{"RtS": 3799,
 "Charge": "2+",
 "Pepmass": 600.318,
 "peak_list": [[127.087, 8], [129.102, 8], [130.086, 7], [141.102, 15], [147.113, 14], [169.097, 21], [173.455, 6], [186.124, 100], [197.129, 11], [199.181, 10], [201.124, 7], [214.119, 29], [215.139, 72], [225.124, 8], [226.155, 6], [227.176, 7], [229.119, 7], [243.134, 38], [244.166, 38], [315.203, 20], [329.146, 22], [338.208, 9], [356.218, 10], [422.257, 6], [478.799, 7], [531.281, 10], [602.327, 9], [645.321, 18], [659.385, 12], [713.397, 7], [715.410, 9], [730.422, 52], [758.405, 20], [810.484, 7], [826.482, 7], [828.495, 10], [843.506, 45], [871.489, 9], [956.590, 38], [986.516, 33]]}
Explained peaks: 129.102 is y1-H2O; 130.086 is y1-NH3; 141.102 is int(AP-CO); 147.113 is y1; 169.097 is int(AP); 186.124 is a2; 199.181 is int(IL-CO); 201.124 is int(DI-CO); 214.119 is b2; 226.155 is y2-H2O; 227.176 is int(IL); 229.119 is int(DI); 244.166 is y2; 315.203 is y3; 329.146 is b3; 531.281 is y5; 645.321 is y6; 758.405 is y7; 871.489 is y8; 986.516 is y9
Rank 1: NVDILNSEAPK, probability 0.99
Modified residues: none; Theoretical neutral mass: 1198.6194 Da; Measured neutral mass: 1198.621 Da; Order taken from the database: N1-V2, S7-E8

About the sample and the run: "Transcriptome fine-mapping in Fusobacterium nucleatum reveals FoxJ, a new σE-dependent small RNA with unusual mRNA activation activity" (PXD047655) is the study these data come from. The sample was prepared from Fusobacterium nucleatum subsp. nucleatum ATCC 23726. Recorded for this sample: strain: ATCC 23726; material: cells; genome: NZ_CP028109.1. The digestion used trypsin. Spectra were acquired by HCD fragmentation; the instrument was Orbitrap Fusion.